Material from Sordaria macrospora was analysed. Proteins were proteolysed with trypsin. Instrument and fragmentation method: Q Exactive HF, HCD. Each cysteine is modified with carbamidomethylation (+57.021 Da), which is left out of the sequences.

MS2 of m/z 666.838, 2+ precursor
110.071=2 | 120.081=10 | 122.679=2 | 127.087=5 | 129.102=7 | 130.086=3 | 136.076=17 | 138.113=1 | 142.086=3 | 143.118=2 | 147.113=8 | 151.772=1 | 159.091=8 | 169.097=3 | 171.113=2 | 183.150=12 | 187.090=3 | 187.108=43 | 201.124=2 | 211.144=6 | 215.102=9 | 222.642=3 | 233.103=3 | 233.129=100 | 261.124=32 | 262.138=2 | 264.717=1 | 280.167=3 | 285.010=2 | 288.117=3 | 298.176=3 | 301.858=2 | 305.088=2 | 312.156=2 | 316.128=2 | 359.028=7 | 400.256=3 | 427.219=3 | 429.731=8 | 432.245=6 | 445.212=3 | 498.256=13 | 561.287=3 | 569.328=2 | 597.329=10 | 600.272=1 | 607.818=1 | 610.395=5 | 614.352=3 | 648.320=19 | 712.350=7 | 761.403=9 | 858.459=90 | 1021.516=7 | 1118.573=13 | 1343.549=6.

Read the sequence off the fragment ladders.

Precursor m/z 666.838 at 2+ works out to 1331.661 Da neutral mass.

For the y series, read from the C-terminus and start from water plus a proton (19.018):
y1 147.113: +128.095 = K
y2 262.138: +115.025 = D
y4 432.245: +170.107 = tentatively A + V, or G + L/I, order unknown
y5 561.287: +129.042 = E
y6 648.320: +87.033 = S
y7 761.403: +113.083 = L/I
y8 858.459: +97.056 = P
y9 1021.516: +163.057 = Y
y10 1118.573: +97.057 = P
Last y -> MH+ (whole peptide): 214.10 = tentatively D + V, order unknown

Stepping through the b ions from the N-terminus, beginning from a proton (1.007):
b2 215.102: +214.095 = tentatively D + V, order unknown
b3 312.156: +97.054 = P

Putting the steps together: [gap 214.095]PYPLSE[gap 170.107]DK. This is not a full sequence. Each L may be isoleucine.

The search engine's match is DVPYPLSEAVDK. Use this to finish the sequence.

214.095 Da is DV, whose residues add up to 214.095.
170.107 Da is AV, whose residues add up to 170.106.
Whole peptide: calculated 1331.661 Da, measured 1331.661.

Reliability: high, 99%
Identified fragments:
PY-CO internal 233.129
y8 858.459
a2 187.108
PY internal 261.124
y6 648.320
immonium Y 136.076
y10 1118.573
PLSEA internal 498.256
PL-CO internal 183.150
y7 761.403
b2 215.102
y1 147.113
y8++ 429.731
y9 1021.516
y1-H2O 129.102
PL internal 211.144
y4 432.245
PLS-H2O internal 280.167
PLSE internal 427.219
y1-NH3 130.086
y5 561.287
PLS internal 298.176
SEA internal 288.117
y2 262.138
b3 312.156
LS internal 201.124
AV internal 171.113
AV-CO internal 143.118